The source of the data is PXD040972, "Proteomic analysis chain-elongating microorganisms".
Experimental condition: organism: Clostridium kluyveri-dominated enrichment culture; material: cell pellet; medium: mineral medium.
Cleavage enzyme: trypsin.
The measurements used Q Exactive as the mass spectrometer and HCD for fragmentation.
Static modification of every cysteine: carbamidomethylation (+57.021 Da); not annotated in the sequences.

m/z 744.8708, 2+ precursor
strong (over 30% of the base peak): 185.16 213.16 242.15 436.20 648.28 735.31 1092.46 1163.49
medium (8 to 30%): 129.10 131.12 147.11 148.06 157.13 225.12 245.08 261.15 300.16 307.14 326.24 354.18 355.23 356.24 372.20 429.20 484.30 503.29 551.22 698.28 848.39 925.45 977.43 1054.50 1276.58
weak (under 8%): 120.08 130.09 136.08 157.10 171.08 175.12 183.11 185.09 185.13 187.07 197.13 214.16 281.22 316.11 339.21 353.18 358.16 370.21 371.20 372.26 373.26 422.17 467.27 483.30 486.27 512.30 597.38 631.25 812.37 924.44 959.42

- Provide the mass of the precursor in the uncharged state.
  It is 1487.727 Da, since (m/z − 1.00728) × 2 gives that value.

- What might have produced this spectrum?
  - IVLADEISPDTCR, 99%

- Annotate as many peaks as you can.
  y1 at 175.12, y3 at 436.20, y4 at 551.22, y5 at 648.28, y6 at 735.31, y7 at 848.39, y8 at 977.43, y9 at 1092.46, y10 at 1163.49, y11 at 1276.58, b2 at 213.16, b3 at 326.24, b5 at 512.30, y5-NH3 at 631.25, y8-H2O at 959.42, a2 at 185.16, int SP-CO at 157.10, int LA-CO at 157.13, int SP at 185.09, int LA at 185.13, int AD at 187.07, int DE at 245.08, int LAD at 300.16, int ADE at 316.11, int DEI at 358.16, int LADE at 429.20

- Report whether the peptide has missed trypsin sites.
  No, none.

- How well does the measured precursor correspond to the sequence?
  Theory gives m/z 744.8718; the error is then -1.3 ppm.

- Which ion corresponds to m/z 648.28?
  Peak at m/z 648.28, assigned y5: the last 5 residues (PDTCR), charge 1+.

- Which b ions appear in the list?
  b2, b3 and b5.